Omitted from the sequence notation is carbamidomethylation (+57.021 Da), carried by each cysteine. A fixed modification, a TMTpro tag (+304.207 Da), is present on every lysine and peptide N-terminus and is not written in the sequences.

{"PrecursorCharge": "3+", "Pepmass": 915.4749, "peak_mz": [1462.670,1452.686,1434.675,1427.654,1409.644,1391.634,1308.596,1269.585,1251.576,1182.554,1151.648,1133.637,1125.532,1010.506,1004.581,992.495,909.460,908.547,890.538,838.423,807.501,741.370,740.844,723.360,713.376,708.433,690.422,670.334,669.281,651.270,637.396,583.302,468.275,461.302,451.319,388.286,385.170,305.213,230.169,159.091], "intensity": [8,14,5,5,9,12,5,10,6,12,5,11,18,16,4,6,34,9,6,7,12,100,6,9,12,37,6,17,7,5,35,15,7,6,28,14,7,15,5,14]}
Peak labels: -
Sequence: unknown
Measured neutral mass: 2743.403 Da

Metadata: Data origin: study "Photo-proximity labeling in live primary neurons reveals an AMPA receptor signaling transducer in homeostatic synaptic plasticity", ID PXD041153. Species: Rattus norvegicus. Conditions of this sample: material: primary neurons. Proteins were proteolysed with trypsin. MS/MS acquired on Orbitrap Exploris 480. Where isotope peaks gave a fragment's charge, it was converted to its singly charged m/z.